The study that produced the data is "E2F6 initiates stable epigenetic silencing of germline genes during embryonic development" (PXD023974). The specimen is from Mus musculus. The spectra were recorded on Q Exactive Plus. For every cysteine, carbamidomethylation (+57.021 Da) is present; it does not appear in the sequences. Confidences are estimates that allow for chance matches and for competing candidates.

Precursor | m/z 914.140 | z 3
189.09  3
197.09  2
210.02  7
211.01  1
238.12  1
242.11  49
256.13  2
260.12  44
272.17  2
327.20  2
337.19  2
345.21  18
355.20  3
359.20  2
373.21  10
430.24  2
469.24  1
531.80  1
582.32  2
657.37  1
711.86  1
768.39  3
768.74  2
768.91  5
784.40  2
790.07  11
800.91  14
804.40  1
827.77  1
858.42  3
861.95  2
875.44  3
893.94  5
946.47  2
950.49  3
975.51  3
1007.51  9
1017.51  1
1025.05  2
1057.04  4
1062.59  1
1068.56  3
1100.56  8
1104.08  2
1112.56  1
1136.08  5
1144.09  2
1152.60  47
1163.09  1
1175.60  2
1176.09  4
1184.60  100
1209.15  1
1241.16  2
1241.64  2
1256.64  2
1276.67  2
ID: TSAIPASVNLADSRTPAAAAAM[Oxidation]NLASPR, 99%
Modifications: oxidation on M22 | Calculated mass: 2739.3974 Da | Backbone bonds with an ion: 20 of 27 | Protein match: Serine/arginine repetitive matrix protein 2 (Srrm2, Q8BTI8) | Position in protein: 2199-2226 | Observed mass: 2739.398 Da
Assignments:
189.09 → b2
238.12 → internal PAS-H2O
242.11 → b3-H2O
256.13 → internal PAS
260.12 → b3
272.17 → y2
327.20 → internal VNL
345.21 → a4
355.20 → b4-H2O
359.20 → y3
373.21 → b4
430.24 → y4
469.24 → internal PASVN
582.32 → internal PASVNL
657.37 → y6
768.91 → y16-CH4SO²⁺
800.91 → y16²⁺
804.40 → y7
827.77 → y25³⁺
858.42 → y17²⁺
861.95 → y18-CH4SO²⁺
875.44 → y8
893.94 → y18²⁺
946.47 → y9
950.49 → y19²⁺
975.51 → y20-CH4SO²⁺
1007.51 → y20²⁺
1017.51 → y10
1025.05 → y21-CH4SO²⁺
1057.04 → y21²⁺
1068.56 → y22-CH4SO²⁺
1100.56 → y22²⁺
1104.08 → y23-CH4SO²⁺
1136.08 → y23²⁺
1152.60 → y24-CH4SO²⁺
1175.60 → y24-H2O²⁺
1176.09 → y24-NH3²⁺
1184.60 → y24²⁺
1209.15 → y25-CH4SO²⁺
1241.16 → y25²⁺
1241.64 → y25²⁺ 13C
1256.64 → y13
1276.67 → y26²⁺